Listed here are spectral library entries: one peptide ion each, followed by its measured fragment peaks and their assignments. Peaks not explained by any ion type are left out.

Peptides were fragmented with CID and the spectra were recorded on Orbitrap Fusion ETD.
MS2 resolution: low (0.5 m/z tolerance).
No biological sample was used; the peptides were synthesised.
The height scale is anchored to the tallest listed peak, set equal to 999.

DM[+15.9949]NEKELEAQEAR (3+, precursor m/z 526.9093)
246.1 184 y2
287.7 150 y5²⁺
375.2 337 y3
438.7 179 b7²⁺
494.3 326 b8-H2O²⁺
503.3 999 y4
538.9 188 b9²⁺
574.3 661 y5
575.3 103 y5+i
602.8 150 b10²⁺
667.3 188 b11²⁺
703.3 412 y6
763.4 229 b6
876.4 162 b7
1005.4 168 b8
Estimated confidence: high, 99%

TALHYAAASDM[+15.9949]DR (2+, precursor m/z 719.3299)
395.3 145 a4
405.3 38 b4-H2O
423.3 304 b4
424.2 37 b4+i
437.2 151 y3
552.3 87 y4
558.4 156 a5
568.3 91 b5-H2O
576.9 906 y10²⁺
586.3 474 b5
587.2 95 b5+i
629.4 57 a6
633.4 345 y11²⁺
639.3 403 y5
640.3 56 y5+i
657.4 409 b6
658.4 58 b6+i
668.9 50 y12²⁺
700.5 64 a7
728.4 123 b7
729.3 37 b7+i
781.3 585 y7
782.3 106 y7+i
799.4 235 b8
800.4 59 b8+i
852.4 979 y8
853.4 189 y8+i
886.5 70 b9
1001.5 146 b10
1015.4 999 y9
1016.4 256 y9+i
1152.5 141 y10
1263.5 89 b12
Estimated confidence: high, 99%

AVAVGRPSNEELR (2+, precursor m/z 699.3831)
242.2 68 b3
271.1 44 y2-NH3
288.2 519 y2
417.3 107 y3
526.4 47 a6
554.4 240 b6
614.6 150 y11²⁺
660.4 55 y5
690.1 816 precursor-H2O²⁺
826.4 46 y7-H2O
827.4 50 y7-NH3
844.4 636 y7
845.5 117 y7+i
981.5 243 b10
1040.5 293 y9-NH3
1041.6 69 y9-NH3+i
1082.6 129 a11
1110.6 999 b11
1111.5 252 b11+i
1139.6 62 y10-NH3
1210.6 84 y11-NH3
1223.6 210 b12
1224.6 57 b12+i
Estimated confidence: high, 99%

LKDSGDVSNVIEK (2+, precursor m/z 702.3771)
242.2 120 b2
258.2 77 y2-H2O
276.2 90 y2
357.3 114 b3
389.2 117 y3
488.3 68 y4
501.4 130 b5
602.3 138 y5
616.3 251 b6
617.2 109 b6+i
645.9 357 y12²⁺
689.4 243 y6
690.4 66 y6+i
693.2 999 precursor-H2O²⁺
715.4 71 b7
788.5 272 y7
903.4 106 y8
960.6 163 y9
1015.6 214 b10
1016.5 57 b10+i
1047.6 330 y10
1048.5 90 y10+i
1128.6 317 b11
1129.7 82 b11+i
1144.6 64 y11-H2O
1162.6 820 y11
1163.6 194 y11+i
1257.6 152 b12
1258.7 60 b12+i
Estimated confidence: high, 99%

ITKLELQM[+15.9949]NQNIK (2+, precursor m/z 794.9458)
456.4 217 b4
457.3 84 b4+i
502.3 87 y4
585.4 260 b5
616.4 253 y5
665.5 172 b11²⁺
680.5 156 b6-H2O
688.0 558 y11²⁺
698.4 225 b6
738.5 214 y12²⁺
785.7 999 precursor-H2O²⁺
826.5 159 b7
827.5 86 b7+i
874.4 122 y7-NH3
891.4 285 y7
892.4 95 y7+i
973.5 84 b8
1004.5 503 y8
1005.6 115 y8+i
1069.5 138 b9-H2O
1087.6 107 b9
1133.6 584 y9
1134.6 141 y9+i
1215.7 105 b10
1246.7 282 y10
1247.7 94 y10+i
1329.7 103 b11
1442.8 127 b12
Estimated confidence: high, 99%

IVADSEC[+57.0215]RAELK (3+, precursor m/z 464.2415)
185.1 77 a2
213.2 66 b2
496.9 31 y8²⁺
590.1 999 y10²⁺
639.3 62 y11²⁺
Estimated confidence: high, 99%